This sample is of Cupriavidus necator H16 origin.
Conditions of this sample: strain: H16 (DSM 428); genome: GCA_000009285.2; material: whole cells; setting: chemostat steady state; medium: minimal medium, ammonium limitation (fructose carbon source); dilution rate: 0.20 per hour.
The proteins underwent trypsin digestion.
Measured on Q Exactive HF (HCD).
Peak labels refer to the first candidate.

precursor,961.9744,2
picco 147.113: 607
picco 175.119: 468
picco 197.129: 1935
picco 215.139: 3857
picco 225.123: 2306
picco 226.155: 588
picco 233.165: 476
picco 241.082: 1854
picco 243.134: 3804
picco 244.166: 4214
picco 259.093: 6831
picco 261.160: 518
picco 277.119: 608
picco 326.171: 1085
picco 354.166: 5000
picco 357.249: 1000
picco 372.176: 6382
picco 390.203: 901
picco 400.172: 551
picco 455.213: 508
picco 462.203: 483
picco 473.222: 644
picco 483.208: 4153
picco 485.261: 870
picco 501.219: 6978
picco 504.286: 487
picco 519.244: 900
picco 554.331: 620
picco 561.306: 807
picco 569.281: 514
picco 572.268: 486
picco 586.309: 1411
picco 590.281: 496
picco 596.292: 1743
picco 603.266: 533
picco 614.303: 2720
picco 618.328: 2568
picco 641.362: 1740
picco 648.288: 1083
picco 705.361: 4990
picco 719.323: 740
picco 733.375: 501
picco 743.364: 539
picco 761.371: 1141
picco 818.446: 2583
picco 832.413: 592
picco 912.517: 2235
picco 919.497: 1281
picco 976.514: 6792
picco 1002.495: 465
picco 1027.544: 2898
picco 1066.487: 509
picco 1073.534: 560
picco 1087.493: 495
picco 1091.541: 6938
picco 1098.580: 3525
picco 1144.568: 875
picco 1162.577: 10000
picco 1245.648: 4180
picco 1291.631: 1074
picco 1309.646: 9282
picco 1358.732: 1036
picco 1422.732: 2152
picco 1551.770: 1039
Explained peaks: 147.113 -> y1 | 244.166 -> y2 | 357.249 -> y3 | 504.286 -> y4 | 561.306 -> y5 | 618.328 -> y6 | 705.361 -> y7 | 818.446 -> y8 | 919.497 -> y9 | 976.514 -> y10 | 1091.541 -> y11 | 1162.577 -> y12 | 1309.646 -> y13 | 1422.732 -> y14 | 1551.770 -> y15 | 243.134 -> b2 | 372.176 -> b3 | 501.219 -> b4 | 614.303 -> b5 | 761.371 -> b6 | 832.413 -> b7 | 226.155 -> y2-H2O | 554.331 -> y6-CH4SO | 641.362 -> y7-CH4SO | 912.517 -> y10-CH4SO | 1027.544 -> y11-CH4SO | 1073.534 -> y11-H2O | 1098.580 -> y12-CH4SO | 1144.568 -> y12-H2O | 1245.648 -> y13-CH4SO | 1291.631 -> y13-H2O | 1358.732 -> y14-CH4SO | 225.123 -> b2-H2O | 354.166 -> b3-H2O | 483.208 -> b4-H2O | 596.292 -> b5-H2O | 743.364 -> b6-H2O | 1087.493 -> b10-H2O | 215.139 -> a2 | 473.222 -> a4 | 586.309 -> a5 | 733.375 -> a6 | 233.165 -> int. LF-CO | 241.082 -> int. EE-H2O | 259.093 -> int. EE | 261.160 -> int. LF | 390.203 -> int. ELF | 485.261 -> int. IEEL | 519.244 -> int. EELF
Call: EIEELFADGTISGGM[Oxidation]LPK
Match probability: 0.99
Competing matches: none close
Calculated mass: 1921.9343 Da; Share of listed intensity explained: 92%; Bond coverage: 16 of 17; Protein: Acetylglutamate kinase (argB, Q0KF61); Position in protein: 245-262; Order not shown by the fragments: E1-I2